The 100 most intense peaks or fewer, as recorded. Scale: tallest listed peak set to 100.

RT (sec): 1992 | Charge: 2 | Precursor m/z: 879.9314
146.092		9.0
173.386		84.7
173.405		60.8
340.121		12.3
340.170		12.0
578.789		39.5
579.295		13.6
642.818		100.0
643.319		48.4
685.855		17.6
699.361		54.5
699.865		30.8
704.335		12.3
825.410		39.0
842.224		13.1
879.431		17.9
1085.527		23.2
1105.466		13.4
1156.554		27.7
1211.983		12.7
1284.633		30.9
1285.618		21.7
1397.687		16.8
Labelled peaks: b9 825.410, b11 1085.527, b12 1156.554, b12^2 578.789, b13 1284.633, b13^2 642.818, b14 1397.687, b14^2 699.361, b8-NH3^2 340.170, b12^2+i 579.295, b13^2+i 643.319, b14^2+i 699.865
Possible identities:
- AGGPVKGEEPYAQLIDD (confidence 0.85)
- something unlisted (confidence 0.15)
Calculated mass: 1757.8472 Da
Mass error: +0.6 ppm
Share of listed intensity explained: 61%
Backbone bonds with an ion: 5 of 16
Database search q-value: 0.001
Protein match: Glucose-6-phosphate 1-dehydrogenase (zwf1, A0A0D8FXE6)
Protein positions: 384-400
Precursor neutral mass: 1757.848 Da
Specificity: one end was not made by the enzyme
Order not shown by the fragments: A1-E9, P10-Y11, I15-D17

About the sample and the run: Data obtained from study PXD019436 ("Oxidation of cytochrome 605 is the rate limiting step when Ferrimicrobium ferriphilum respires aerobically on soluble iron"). The sample was obtained from Ferrimicrobium acidiphilum DSM 19497. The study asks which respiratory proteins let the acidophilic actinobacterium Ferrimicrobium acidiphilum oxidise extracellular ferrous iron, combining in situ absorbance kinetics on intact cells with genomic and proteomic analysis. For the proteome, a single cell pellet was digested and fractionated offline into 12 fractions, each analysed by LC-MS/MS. Conditions of this sample: run type: fraction series; strain: DSM 19497; material: cells; fraction: basic reverse phase fraction 04. The enzyme used for digestion was trypsin. The mass spectrometer used was Orbitrap Fusion, with HCD as the fragmentation method.